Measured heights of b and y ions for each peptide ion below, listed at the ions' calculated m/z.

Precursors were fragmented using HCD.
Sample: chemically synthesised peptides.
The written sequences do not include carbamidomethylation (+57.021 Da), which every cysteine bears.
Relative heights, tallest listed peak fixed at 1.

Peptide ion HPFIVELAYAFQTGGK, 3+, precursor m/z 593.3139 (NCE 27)
- 147.1128 (0.020) = y1
- 204.1343 (0.030) = y2
- 261.1557 (0.090) = y3
- 297.6736 (0.040) = b5^2
- 319.1689 (0.050) = y6^2
- 354.6874 (0.050) = y7^2
- 362.2034 (0.320) = y4
- 382.1874 (0.020) = b3
- 418.7369 (0.270) = b7^2
- 436.2191 (0.260) = y8^2
- 454.2554 (0.270) = b8^2
- 471.7376 (0.030) = y9^2
- 490.2620 (0.190) = y5
- 495.2714 (0.090) = b4
- 528.2797 (0.010) = y10^2
- 535.7871 (0.080) = b9^2
- 571.3057 (0.040) = b10^2
- 594.3398 (0.140) = b5
- 637.3304 (0.990) = y6
- 708.3675 (1.000) = y7
- 723.3824 (0.840) = b6
- 836.4665 (0.560) = b7
- 871.4308 (0.890) = y8
- 907.5036 (0.850) = b8
- 942.4680 (0.270) = y9
- 1055.5520 (0.040) = y10
- 1070.5669 (0.100) = b9
- 1141.6040 (0.060) = b10

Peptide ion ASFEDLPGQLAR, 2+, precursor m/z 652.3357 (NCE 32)
- 159.0764 (0.020) = b2
- 175.1190 (0.040) = y1
- 246.1561 (0.030) = y2
- 306.1448 (0.020) = b3
- 321.1901 (0.020) = y6^2
- 359.2401 (0.030) = y3
- 435.1874 (0.030) = b4
- 544.3202 (0.050) = y5
- 550.2144 (0.050) = b5
- 641.3729 (1.000) = y6
- 663.2985 (0.010) = b6
- 754.4570 (0.160) = y7
- 869.4839 (0.210) = y8
- 998.5266 (0.120) = y9
- 1145.5950 (0.030) = y10

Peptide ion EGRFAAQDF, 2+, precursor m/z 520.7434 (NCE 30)
- 166.0863 (1.000) = y1
- 187.0713 (0.010) = b2
- 281.1132 (0.760) = y2
- 316.6612 (0.050) = b6^2
- 343.1725 (0.090) = b3
- 380.6905 (0.070) = b7^2
- 409.1718 (0.050) = y3
- 438.2039 (0.100) = b8^2
- 480.2089 (0.010) = y4
- 490.2408 (0.050) = b4
- 561.2780 (0.300) = b5
- 632.3151 (0.660) = b6
- 760.3737 (0.930) = b7
- 875.4006 (0.710) = b8

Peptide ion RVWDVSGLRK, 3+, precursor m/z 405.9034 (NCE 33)
- 147.1128 (0.130) = y1
- 221.6317 (0.010) = b3^2
- 237.1634 (0.040) = y4^2
- 256.1768 (0.100) = b2
- 280.6794 (0.070) = y5^2
- 303.2139 (0.020) = y2
- 330.2136 (0.030) = y6^2
- 416.2980 (0.040) = y3
- 442.2561 (0.080) = b3
- 473.3195 (0.270) = y4
- 557.2831 (1.000) = b4
- 560.3515 (0.580) = y5
- 656.3515 (0.080) = b5
- 659.4199 (0.040) = y6
- 774.4468 (0.020) = y7

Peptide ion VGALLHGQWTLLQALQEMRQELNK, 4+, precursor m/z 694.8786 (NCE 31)
- 147.1128 (0.304) = y1
- 157.0972 (0.283) = b2
- 228.1343 (0.239) = b3
- 261.1557 (0.435) = y2
- 341.2183 (0.087) = b4
- 374.2398 (0.174) = y3
- 459.7449 (0.043) = y7^2
- 481.7640 (0.087) = b9^2
- 503.2824 (0.065) = y4
- 532.2878 (0.196) = b10^2
- 588.2955 (0.174) = y9^2
- 591.3613 (0.087) = b6
- 631.3409 (0.065) = y5
- 644.8375 (0.457) = y10^2
- 680.3561 (0.804) = y11^2
- 744.3854 (1.000) = y12^2
- 775.0707 (0.217) = y19^3
- 776.4413 (0.283) = b8
- 787.4421 (0.130) = y6
- 800.9274 (0.870) = y13^2
- 812.7654 (0.087) = y20^3
- 839.4529 (0.065) = b22^3
- 857.4694 (0.435) = y14^2
- 874.1391 (0.152) = y22^3
- 893.1463 (0.370) = y23^3
- 907.9933 (0.239) = y15^2
- 918.4825 (0.217) = y7
- 930.0123 (0.130) = b17^2
- 962.5207 (0.196) = b9
- 1001.0330 (0.087) = y16^2
- 1047.5251 (0.239) = y8
- 1063.5684 (0.196) = b10
- 1093.5730 (0.261) = y18^2
- 1162.1024 (0.109) = y19^2
- 1175.5837 (0.196) = y9
- 1176.6523 (0.196) = b11
- 1288.6678 (0.087) = y10
- 1289.7365 (0.130) = b12
- 1359.7050 (0.109) = y11

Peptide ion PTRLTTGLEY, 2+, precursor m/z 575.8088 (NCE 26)
- 182.0812 (0.580) = y1
- 199.1077 (0.020) = b2
- 311.1237 (0.140) = y2
- 335.6978 (0.020) = b6^2
- 355.2088 (0.060) = b3
- 364.2085 (0.080) = b7^2
- 420.7505 (0.220) = b8^2
- 424.2078 (0.020) = y3
- 468.2929 (0.030) = b4
- 481.2293 (0.010) = y4
- 485.2718 (1.000) = b9^2
- 569.3406 (0.090) = b5
- 582.2770 (0.030) = y5
- 670.3882 (0.090) = b6
- 727.4097 (0.290) = b7
- 840.4938 (0.880) = b8
- 952.5098 (0.050) = y8
- 969.5364 (0.710) = b9
- 1053.5575 (0.030) = y9

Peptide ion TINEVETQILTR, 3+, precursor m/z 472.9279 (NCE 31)
- 175.1190 (0.190) = y1
- 215.1390 (0.360) = b2
- 276.1666 (0.100) = y2
- 329.1819 (0.170) = b3
- 389.2507 (1.000) = y3
- 458.2245 (0.400) = b4
- 502.3347 (0.960) = y4
- 557.2930 (0.180) = b5
- 601.8224 (0.030) = y10^2
- 630.3933 (0.270) = y5
- 686.3356 (0.090) = b6
- 731.4410 (0.200) = y6
- 860.4836 (0.150) = y7
- 959.5520 (0.110) = y8

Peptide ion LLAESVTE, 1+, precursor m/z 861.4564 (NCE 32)
- 148.0604 (0.060) = y1
- 227.1754 (1.000) = b2
- 249.1081 (0.690) = y2
- 298.2125 (0.700) = b3
- 348.1765 (0.040) = y3
- 427.2551 (0.360) = b4
- 435.2086 (0.050) = y4
- 514.2871 (0.230) = b5
- 564.2512 (0.030) = y5
- 613.3555 (0.070) = b6
- 714.4033 (0.050) = b7